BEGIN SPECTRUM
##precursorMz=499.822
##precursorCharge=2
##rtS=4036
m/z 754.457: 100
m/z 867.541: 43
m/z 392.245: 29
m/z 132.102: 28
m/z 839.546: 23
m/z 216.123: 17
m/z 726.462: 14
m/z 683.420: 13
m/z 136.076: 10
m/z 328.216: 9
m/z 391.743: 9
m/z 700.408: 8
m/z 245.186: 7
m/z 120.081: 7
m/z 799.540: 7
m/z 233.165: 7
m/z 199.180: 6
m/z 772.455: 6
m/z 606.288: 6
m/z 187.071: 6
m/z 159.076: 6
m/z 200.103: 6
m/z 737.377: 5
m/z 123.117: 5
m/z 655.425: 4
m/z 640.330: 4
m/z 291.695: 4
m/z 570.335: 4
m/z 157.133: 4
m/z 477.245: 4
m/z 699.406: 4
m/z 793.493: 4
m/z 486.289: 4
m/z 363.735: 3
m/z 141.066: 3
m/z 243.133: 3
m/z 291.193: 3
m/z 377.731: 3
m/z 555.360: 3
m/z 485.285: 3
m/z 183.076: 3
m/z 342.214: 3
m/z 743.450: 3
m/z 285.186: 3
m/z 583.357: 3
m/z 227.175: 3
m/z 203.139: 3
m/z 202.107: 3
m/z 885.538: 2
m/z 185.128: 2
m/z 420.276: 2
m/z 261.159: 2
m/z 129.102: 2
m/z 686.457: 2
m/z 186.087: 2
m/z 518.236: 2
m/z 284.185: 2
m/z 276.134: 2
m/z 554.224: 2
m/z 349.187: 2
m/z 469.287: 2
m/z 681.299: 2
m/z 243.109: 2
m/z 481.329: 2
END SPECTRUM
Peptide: AQIRTIAII
Probability: 0.99
Could also be: -
Molecular formula: C45H83N13O12
Calculated mass: 997.6284 Da
Backbone bonds with an ion: 7 of 8
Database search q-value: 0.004
From protein: ATP-citrate synthase (ACLY, P53396)
Residues: 589-597
Neutral mass: 997.629 Da
Order not shown by the fragments: A1-Q2
What each peak is: 754.457: b7; 867.541: b8; 132.102: y1; 839.546: a8; 726.462: a7; 683.420: b6; 245.186: y2; 799.540: y7; 200.103: b2; 655.425: a6; 570.335: b5; 157.133: IA-CO internal; 377.731: b7(2+); 183.076: b2-NH3; 342.214: b6(2+); 227.175: y2-H2O; 185.128: IA internal; 686.457: y6; 469.287: b4

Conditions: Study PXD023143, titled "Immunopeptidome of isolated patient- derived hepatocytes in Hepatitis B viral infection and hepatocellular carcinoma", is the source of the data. The sample analysed here came from Homo sapiens. Prep note: protease digestion skipped. The mass spectrometer used was Orbitrap Fusion Lumos, with HCD as the fragmentation method.